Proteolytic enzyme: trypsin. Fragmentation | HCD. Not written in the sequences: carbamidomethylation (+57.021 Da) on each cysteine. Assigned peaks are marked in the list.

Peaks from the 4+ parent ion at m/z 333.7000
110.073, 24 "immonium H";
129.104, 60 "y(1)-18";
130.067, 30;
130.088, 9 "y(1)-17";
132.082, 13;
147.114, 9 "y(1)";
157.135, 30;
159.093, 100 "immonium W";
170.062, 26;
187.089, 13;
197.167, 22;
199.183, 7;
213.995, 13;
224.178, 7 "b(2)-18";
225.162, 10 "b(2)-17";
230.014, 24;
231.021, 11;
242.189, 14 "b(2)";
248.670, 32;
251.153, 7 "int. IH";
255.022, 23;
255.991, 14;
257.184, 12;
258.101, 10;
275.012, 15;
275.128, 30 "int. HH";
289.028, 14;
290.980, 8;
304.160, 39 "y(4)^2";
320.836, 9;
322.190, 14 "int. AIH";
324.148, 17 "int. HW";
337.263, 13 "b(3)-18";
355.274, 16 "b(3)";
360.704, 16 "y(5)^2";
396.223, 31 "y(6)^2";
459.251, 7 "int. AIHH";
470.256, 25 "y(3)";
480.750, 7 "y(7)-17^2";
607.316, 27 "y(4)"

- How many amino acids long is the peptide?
  Peptide length = 10 residues.

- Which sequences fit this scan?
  {"KLLWAIHHWK": "99%"}

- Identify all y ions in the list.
  y1, y3, y4, y5 and y6.

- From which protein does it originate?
  TBC1 domain family member 15 (TBC1D15, Q8TC07), residues 227 to 236.